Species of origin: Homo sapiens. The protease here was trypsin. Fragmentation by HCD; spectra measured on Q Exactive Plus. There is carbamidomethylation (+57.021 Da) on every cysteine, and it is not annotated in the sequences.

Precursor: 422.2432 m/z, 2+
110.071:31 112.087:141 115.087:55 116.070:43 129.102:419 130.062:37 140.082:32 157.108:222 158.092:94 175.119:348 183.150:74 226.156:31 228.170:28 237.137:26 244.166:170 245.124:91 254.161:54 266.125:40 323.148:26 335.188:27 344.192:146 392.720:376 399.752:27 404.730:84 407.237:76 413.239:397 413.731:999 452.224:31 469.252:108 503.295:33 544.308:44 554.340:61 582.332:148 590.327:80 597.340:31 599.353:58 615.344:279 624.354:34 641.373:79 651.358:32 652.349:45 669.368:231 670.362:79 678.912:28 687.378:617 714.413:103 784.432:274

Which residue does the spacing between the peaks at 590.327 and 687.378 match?
With a residue mass of 97.053, proline (P) matches the gap of 97.051.

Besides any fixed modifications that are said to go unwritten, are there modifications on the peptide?
No modifications to list.

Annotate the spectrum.
immonium R-NH3 112.087, y1-H2O 157.108, y1-NH3 158.092, y1 175.119, b2-NH3 237.137, y2-NH3 245.124, b2 254.161, b6^2 335.188, y6^2 344.192, p-H2O^2 413.239, p-NH3^2 413.731, b4-NH3 452.224, b4 469.252, y4 503.295, a5 554.340, b5 582.332, y5 590.327, a6 641.373, b6-H2O 651.358, b6 669.368, y6 687.378

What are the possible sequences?
RPSQLSR, firm, 99%

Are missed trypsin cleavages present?
None.